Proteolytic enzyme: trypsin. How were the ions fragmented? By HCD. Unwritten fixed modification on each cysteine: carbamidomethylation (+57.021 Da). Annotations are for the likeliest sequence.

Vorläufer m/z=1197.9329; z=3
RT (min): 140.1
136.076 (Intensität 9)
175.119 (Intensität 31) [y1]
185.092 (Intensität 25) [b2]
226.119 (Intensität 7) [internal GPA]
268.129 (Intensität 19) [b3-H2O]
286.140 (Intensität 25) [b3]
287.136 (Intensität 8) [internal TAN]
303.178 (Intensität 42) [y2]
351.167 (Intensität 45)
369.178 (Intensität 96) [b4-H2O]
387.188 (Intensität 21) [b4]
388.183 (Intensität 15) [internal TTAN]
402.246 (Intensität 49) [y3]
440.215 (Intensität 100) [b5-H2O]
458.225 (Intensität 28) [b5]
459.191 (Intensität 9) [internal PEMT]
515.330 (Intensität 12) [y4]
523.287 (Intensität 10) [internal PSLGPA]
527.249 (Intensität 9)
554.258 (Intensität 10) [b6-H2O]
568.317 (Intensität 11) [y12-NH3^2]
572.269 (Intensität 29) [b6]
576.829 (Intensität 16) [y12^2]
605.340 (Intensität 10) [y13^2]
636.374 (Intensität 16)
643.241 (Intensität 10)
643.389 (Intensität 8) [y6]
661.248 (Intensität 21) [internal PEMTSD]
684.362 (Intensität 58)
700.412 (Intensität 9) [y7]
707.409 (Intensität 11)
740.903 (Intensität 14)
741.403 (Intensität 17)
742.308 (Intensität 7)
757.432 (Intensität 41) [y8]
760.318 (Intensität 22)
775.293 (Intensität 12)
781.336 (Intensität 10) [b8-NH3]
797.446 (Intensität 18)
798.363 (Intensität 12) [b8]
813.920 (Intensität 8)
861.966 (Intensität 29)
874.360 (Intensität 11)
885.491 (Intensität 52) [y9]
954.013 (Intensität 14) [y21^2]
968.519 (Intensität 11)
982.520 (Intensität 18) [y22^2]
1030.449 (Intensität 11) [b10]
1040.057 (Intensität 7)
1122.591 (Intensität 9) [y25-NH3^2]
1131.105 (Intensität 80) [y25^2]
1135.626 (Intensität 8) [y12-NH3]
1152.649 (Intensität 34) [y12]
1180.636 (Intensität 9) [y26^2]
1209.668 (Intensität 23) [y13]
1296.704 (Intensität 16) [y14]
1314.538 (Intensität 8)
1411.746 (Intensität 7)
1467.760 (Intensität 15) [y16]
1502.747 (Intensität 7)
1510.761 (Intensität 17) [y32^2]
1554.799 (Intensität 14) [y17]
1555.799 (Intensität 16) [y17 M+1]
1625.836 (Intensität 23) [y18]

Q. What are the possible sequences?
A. [+42.0106]-AATTANPEMTSDVPSLGPAIASGNSGPGIQGGGAIVQR
Est. probability: 99%